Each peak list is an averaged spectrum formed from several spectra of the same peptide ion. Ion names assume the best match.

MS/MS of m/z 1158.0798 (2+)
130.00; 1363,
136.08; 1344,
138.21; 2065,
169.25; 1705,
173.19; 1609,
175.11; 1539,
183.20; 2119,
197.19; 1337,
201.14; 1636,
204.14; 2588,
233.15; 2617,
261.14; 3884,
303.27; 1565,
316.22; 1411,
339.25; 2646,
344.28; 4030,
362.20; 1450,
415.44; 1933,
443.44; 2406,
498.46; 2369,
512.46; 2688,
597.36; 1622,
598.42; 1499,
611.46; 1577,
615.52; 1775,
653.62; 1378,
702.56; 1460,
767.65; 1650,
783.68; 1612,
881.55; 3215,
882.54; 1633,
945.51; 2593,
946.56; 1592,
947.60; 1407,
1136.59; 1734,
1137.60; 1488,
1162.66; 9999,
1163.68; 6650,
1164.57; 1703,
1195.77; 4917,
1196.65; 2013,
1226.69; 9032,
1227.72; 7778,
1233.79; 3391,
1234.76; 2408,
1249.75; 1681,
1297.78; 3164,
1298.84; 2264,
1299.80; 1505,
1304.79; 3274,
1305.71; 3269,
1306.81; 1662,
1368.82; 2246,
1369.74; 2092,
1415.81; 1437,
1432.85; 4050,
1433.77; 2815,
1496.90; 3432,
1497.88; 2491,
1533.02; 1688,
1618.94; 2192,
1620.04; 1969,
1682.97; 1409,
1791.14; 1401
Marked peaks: 175.11 (y1+ +R) | 303.27 (y2+ +Q) | 945.51 (y7+) | 1226.69 (y10+ +PAI) | 1297.78 (y11+ +A) | 1368.82 (y12+ +A) | 1496.90 (y13+ +Q) | 1682.97 (y15+ +SV) | 261.14 (b2+ +M(ox)L) | 362.20 (b3+ +T) | 344.28 (b3-H2O+) | 443.44 (b4-H2O+) | 615.52 (b6-H2O+) | 702.56 (b7-H2O+) | 233.15 (a2+) | 136.08 (immonium Y) | 946.56 (y7+ iso1) | 1227.72 (y10+ iso1) | 1298.84 (y11+ iso1) | 1369.74 (y12+ iso1) | 1497.88 (y13+ iso1)
Shortlist:
1. M(ox)LTVTASVQAAPAIGQM(ox)YFQR: very high
Chemical formula: C101H163N27O31S2 | Monoisotopic mass: 2314.1450 Da | Share of listed intensity explained: 37% | Bonds covered: 10 of 20

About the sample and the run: Taxonomy: Zea mays. Tandem mass spectra were obtained by HCD. Expect fragment mass errors of up to 0.5 m/z.